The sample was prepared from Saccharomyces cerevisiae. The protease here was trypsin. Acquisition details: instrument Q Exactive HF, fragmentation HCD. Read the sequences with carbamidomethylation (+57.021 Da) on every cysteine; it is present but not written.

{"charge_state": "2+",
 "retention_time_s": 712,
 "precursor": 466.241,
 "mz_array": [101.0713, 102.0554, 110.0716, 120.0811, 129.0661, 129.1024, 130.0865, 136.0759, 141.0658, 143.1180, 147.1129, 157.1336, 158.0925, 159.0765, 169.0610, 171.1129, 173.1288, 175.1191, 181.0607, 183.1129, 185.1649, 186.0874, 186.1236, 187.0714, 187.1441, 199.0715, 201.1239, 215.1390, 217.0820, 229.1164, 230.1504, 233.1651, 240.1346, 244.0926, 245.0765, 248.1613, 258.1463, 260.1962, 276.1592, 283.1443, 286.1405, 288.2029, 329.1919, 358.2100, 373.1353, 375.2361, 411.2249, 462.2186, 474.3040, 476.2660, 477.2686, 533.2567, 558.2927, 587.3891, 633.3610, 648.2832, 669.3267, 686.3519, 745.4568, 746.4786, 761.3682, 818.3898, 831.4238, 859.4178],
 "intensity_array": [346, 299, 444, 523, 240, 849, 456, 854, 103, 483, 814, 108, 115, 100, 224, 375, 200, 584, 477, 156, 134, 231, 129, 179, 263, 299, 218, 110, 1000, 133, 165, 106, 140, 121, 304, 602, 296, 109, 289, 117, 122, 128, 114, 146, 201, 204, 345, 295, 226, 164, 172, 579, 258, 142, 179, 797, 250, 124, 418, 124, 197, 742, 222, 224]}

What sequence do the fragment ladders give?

The neutral mass is 930.467 Da for the 2+ precursor at m/z 466.241.

With water plus a proton (19.018) as the starting point, the y ladder from the C-terminus reads:
y1 147.1129: +128.0951 = K
y2 276.1592: +129.0463 = E
y? 462.2186: +186.0594 = a gap that fits W, or A + D, or E + G (order open)
y? 533.2567: +71.0381 = A
y? 648.2832: +115.0265 = D
y? 761.3682: +113.0850 = L/I
y? 818.3898: +57.0216 = G
Interval from the last y ion to the full peptide (MH+): 113.08 = L/I

Partial sequence: LGLDA(186.0594 Da)EK. L = Leu or Ile.

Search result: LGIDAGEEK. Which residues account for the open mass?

186.0594: GE, 186.064 by calculation
Calculated mass 930.466 Da; observed 930.467 Da.

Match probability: 99%
Peak assignments: y(1)-H2O = 129.1024, y(1) = 147.1129, y(6) = 648.2832, y(8) = 818.3898, y(5) = 533.2567, a(2) = 143.1180, y(1)-NH3 = 130.0865, b(2) = 171.1129, imm. E = 102.0554, y(2)-H2O = 258.1463, y(4) = 462.2186, y(2) = 276.1592, int. DAGE = 373.1353, y(7) = 761.3682, int. GID = 286.1405, int. DAG = 244.0926